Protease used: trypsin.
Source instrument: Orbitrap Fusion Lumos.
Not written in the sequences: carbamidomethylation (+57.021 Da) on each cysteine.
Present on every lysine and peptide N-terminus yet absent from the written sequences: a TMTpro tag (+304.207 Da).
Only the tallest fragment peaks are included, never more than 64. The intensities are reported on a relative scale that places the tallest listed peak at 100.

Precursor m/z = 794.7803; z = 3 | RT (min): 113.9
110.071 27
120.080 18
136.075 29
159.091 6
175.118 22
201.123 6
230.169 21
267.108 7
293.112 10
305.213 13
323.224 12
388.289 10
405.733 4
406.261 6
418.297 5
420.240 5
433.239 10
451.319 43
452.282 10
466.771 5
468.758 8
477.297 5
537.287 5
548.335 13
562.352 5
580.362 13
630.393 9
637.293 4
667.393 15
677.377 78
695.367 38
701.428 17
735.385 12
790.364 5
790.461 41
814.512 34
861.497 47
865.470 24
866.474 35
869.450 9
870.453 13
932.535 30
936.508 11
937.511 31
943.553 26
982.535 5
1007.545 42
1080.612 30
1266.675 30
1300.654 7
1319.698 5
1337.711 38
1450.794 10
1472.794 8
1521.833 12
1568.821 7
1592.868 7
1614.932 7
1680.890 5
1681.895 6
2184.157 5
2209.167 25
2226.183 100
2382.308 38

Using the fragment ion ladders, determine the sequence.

The 3+ precursor at m/z 794.7803 corresponds to a neutral mass of 2381.319 Da.

Reading from the C-terminal end, the y series starts at water plus a proton (19.018):
y1 175.118: +156.100 = R
y 630.393: +455.275 = a gap that this step does not resolve
y 701.428: +71.035 = A
y 814.512: +113.084 = L/I
y 943.553: +129.041 = E
y 1080.612: +137.059 = H
y 1266.675: +186.063 = a gap that fits W, or A + D, or E + G (order open)
y 1337.711: +71.036 = A
y 1450.794: +113.083 = L/I
y 1521.833: +71.039 = A
y 1592.868: +71.035 = A
Delta mass, final y ion to intact peptide (MH+): 789.46 = a gap that this step does not resolve

b series, read from the N-terminus, starting from a proton (1.007):
b1 406.261: +405.254 = T with the terminal +304.21
b2 477.297: +71.036 = A
b3 548.335: +71.038 = A
b4 677.377: +129.042 = E
b5 790.461: +113.084 = L/I
b6 861.497: +71.036 = A
b7 932.535: +71.038 = A
b 1568.821: +636.286 = a gap that this step does not resolve
b 1681.895: +113.074 = L/I

The steps fix TAAELAALA[186.063]HELA[455.275]R, where a mass stands for residues that they leave open. I and L are not distinguished.

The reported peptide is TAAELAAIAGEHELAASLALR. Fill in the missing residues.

186.063 Da is GE, whose residues add up to 186.064.
455.275 Da is ASLAL, whose residues add up to 455.274.
Peptide mass: 2381.324 Da (calculated).

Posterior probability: 99%
What each peak is:
ion	m/z
y1	175.118
y6	630.393
y7	701.428
y8	814.512
y9	943.553
y10	1080.612
y12	1266.675
y13	1337.711
y14	1450.794
y15	1521.833
y16	1592.868
b1	406.261
b2	477.297
b3	548.335
b4	677.377
b5	790.461
b6	861.497
b7	932.535
b13	1568.821
b14	1681.895
y13-H2O	1319.698
precursor	2382.308
internal-SL	201.123
internal-EH	267.108
H immonium	110.071
whole tag	305.213
Further peaks fit a co-eluting peptide: FQDLGAAYEVLSDSEK, 3+, precursor 794.09. Ions: y1 451.319, y2 580.362, y3 667.393, b3 695.367, b5 865.470, y5 869.450, b6 936.508, y6 982.535, b7 1007.545